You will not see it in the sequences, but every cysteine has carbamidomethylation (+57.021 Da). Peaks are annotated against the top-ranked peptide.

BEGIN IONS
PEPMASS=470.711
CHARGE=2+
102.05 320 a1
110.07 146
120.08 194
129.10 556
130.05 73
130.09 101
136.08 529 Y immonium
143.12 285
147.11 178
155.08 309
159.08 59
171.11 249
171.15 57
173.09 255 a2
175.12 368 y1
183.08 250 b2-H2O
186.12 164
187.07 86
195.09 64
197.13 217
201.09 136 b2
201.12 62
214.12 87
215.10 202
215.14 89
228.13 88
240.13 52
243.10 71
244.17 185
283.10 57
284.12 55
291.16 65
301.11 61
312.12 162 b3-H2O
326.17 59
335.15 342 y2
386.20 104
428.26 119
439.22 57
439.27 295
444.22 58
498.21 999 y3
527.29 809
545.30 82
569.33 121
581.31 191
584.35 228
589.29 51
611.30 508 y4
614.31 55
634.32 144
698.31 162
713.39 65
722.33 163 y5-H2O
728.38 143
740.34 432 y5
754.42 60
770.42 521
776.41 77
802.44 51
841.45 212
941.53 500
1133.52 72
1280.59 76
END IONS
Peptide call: EAELYCR (fairly confident, 90%)
PTMs: only the fixed ones
Theoretical neutral mass: 939.4120 Da
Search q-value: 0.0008
Measured neutral mass: 939.407 Da
Residues whose order the peaks leave open: E1-A2

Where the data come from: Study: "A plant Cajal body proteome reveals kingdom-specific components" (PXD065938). Sample species: Nicotiana benthamiana. Sample conditions: material: leaf nuclear fractions and isolated Cajal bodies; extract: fluorescence-activated sorted nuclei and particles, crosslink reversed; method: label-free, Orbitrap Exploris 480, top20 HCD; pooled peak list. Protease: trypsin. Where isotope peaks gave a fragment's charge, it was converted to its singly charged m/z.